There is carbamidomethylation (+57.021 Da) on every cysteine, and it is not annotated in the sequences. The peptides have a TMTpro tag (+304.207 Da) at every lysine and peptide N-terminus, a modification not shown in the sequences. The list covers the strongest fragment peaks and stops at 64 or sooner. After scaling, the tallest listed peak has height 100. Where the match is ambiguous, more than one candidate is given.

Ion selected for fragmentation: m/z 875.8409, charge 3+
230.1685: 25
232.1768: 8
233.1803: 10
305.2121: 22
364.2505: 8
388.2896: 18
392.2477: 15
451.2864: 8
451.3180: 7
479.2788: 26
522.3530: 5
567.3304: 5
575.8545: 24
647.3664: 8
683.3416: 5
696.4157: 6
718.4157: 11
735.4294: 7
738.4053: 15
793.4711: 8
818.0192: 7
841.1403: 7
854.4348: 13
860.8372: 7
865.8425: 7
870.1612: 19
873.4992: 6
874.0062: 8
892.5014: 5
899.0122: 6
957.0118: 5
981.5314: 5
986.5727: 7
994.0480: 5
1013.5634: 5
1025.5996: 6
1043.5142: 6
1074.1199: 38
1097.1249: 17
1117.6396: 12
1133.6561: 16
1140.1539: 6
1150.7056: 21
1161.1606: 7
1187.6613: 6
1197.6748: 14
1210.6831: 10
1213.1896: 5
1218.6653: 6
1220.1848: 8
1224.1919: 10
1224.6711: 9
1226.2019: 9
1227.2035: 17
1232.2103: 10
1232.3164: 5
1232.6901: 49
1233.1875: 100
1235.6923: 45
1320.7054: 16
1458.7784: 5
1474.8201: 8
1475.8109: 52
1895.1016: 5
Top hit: SSPAAKPGSTPSRPSSAK [0.99]
Mods: only the fixed ones
Elemental formula: C95[13C]21H196N26[15N]6O35
Calculated monoisotopic mass: 2624.5067 Da
Precursor error: -2.2 ppm
Share of listed intensity explained: 38%
Bond coverage: 10 of 17
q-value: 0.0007
Protein's organism: Homo sapiens
Fragment annotation: y12 (1475.8109); y16 2+ (1074.1199); b2 (479.2788); b6 2+ (575.8545); tag ion (305.2121); b6 (1150.7056); precursor-NH3 3+ (870.1612); y8 (1133.6561); y12 2+ (738.4053); b1 (392.2477); y17 2+ (1117.6396); y5 (793.4711); b4 (647.3664); a2 (451.2864); a1 (364.2505); y1 (451.3180); y15 2+ (1025.5996); y4 (696.4157); y12-NH3 (1458.7784); y2 (522.3530); y8 2+ (567.3304)

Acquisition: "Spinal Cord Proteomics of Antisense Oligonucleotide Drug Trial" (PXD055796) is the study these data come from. Species: Homo sapiens. Sample conditions: run type: fraction series; material: spinal cord tissue; extract: high-pH reversed-phase peptide fraction; fraction: 24. Peptides were generated by digestion with trypsin. Which instrument and fragmentation? Orbitrap Astral and HCD.